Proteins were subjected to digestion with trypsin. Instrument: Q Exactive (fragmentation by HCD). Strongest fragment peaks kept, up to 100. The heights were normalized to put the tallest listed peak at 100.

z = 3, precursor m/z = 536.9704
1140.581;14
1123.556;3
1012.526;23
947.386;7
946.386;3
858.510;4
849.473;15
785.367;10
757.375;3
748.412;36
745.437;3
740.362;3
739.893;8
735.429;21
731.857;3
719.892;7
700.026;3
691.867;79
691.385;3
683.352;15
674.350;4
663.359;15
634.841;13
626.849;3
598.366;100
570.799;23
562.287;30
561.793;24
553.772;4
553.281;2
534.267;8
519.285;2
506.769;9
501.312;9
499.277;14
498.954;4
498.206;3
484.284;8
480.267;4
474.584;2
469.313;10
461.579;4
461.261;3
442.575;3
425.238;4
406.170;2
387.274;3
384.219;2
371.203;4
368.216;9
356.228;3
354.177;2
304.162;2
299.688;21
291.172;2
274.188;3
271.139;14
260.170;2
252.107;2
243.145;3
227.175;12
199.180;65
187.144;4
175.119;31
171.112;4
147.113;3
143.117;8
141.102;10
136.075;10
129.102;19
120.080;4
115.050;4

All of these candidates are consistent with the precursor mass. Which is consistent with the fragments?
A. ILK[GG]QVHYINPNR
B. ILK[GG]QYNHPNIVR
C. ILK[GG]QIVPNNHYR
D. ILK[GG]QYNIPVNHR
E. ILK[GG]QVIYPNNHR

B; ILK[GG]QYNHPNIVR. The b and y ion matches total 9 for A, 18 for B, 9 for C, 13 for D and 9 for E.

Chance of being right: 99%
Identified fragments: 136.075 is immonium Y, 175.119 is y1, 199.180 is a2, 227.175 is b2, 252.107 is NH internal, 274.188 is y2, 291.172 is y5-NH3++, 299.688 is y5++, 356.228 is LK[GG] internal, 368.216 is y6++, 371.203 is K[GG]Q internal, 387.274 is y3, 406.170 is QYN internal, 425.238 is y7++, 461.579 is y10+++, 469.313 is b3, 484.284 is y4-NH3, 499.277 is y11+++, 501.312 is y4, 506.769 is y8++, 534.267 is K[GG]QY internal, 562.287 is y9-NH3++, 570.799 is y9++, 598.366 is y5, 683.352 is y10-NH3++, 691.867 is y10++, 735.429 is y6, 739.893 is y11-NH3++, 748.412 is y11++, 849.473 is y7, 1012.526 is y8, 1123.556 is y9-NH3, 1140.581 is y9